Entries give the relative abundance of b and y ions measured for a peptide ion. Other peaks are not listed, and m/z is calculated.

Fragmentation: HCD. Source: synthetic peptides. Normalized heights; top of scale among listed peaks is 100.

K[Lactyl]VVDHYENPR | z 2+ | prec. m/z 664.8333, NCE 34
175.119	64	y1
272.172	26	y2
300.192	39	b2
386.215	15	y3
399.260	9	b3
408.193	23	y6++
465.707	8	y7++
514.287	8	b4
515.241	22	y8++
515.257	22	y4
564.775	14	y9++
651.346	10	b5
678.321	48	y5
815.379	81	y6
930.406	54	y7
1029.475	100	y8
1057.495	7	b8
1128.543	14	y9

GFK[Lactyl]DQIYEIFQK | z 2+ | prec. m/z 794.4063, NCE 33
147.113	32	y1
205.097	23	b2
275.171	39	y2
405.213	80	b3
422.240	100	y3
520.240	23	b4
535.324	52	y4
648.299	6	b5
664.366	41	y5
692.361	4	y10++
721.354	3	b11++
761.383	6	b6
827.430	91	y6
940.514	38	y7
1053.489	6	b8
1068.572	24	y8
1166.573	14	b9
1183.599	76	y9
1383.715	13	y10

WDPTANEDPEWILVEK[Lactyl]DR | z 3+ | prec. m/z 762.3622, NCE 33
175.119	38	y1
290.146	6	y2
302.114	8	b2
490.262	33	y3
619.305	75	y4
718.373	100	y5
814.337	5	b7
831.457	100	y6
929.364	14	b8
944.541	36	y7
1130.620	8	y8
1155.459	37	b10
1341.538	15	b11
1356.716	15	y10

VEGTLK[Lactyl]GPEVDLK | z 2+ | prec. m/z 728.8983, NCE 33
147.113	22	y1
229.118	24	b2
260.197	19	y2
286.140	8	b3
375.224	14	y3
387.187	9	b4
474.292	9	y4
479.266	3	y8++
500.271	4	b5
535.808	2	y9++
603.335	1	y5
679.364	2	y12++
700.388	23	y6
757.409	100	y7
957.525	50	y8
983.504	1	b9
1070.609	21	y9
1082.573	1	b10
1171.657	5	y10
1197.600	1	b11
1228.678	26	y11
1357.721	3	y12

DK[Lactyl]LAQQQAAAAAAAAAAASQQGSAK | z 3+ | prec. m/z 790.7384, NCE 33
147.113	100	y1
181.605	8	y4++
218.150	14	y2
305.182	19	y3
316.150	65	b2
362.203	20	y4
429.234	38	b3
442.727	17	b7++
478.246	45	b8++
490.262	9	y5
500.271	15	b4
513.764	60	b9++
549.283	82	b10++
566.291	39	y13++
584.801	65	b11++
618.321	29	y6
620.320	41	b12++
628.330	17	b5
655.839	17	b13++
691.357	10	b14++
705.353	58	y7
776.390	62	y8
847.427	66	y9
918.464	60	y10
955.484	90	b8
1026.521	10	b9
1060.538	32	y12
1131.575	72	y13
1168.596	11	b11
1202.612	8	y14